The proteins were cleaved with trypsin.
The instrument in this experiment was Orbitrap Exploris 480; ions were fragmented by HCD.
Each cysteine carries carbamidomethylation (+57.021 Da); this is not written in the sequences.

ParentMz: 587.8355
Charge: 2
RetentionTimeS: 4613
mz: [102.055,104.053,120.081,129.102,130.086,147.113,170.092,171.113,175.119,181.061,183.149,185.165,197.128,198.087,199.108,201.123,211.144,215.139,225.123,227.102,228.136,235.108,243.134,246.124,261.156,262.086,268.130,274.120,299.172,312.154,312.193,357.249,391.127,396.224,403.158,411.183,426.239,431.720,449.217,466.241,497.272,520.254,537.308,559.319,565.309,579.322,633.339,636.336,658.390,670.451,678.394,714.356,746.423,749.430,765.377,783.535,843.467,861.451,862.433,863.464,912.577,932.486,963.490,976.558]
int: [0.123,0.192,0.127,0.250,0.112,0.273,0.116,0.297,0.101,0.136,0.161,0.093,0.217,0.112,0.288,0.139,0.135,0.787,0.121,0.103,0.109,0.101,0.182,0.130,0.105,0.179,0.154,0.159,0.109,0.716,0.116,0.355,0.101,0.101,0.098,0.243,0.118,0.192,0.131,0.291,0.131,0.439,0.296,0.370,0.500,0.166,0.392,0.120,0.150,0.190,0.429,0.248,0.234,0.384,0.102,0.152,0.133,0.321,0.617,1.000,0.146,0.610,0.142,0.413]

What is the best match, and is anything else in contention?
1. TPLNAIVGFSR | 0.99

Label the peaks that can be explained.
565.31 y5
678.39 y6
976.56 y9
749.43 y7
171.11 a2
537.31 y10^2
466.24 y4
199.11 b2
579.32 precursor-NH3^2
497.27 b5
449.22 y4-NH3
120.08 immonium F
426.24 b4
312.19 b3
299.17 int(LNA)
396.22 int(PLNA)
175.12 y1
Probably co-isolated: NM(+15.99)EIISIPLK (2+), giving y1 147.11, b2 262.09, y3 357.25, b3 391.13, y6 670.45, y7 783.54, y8 912.58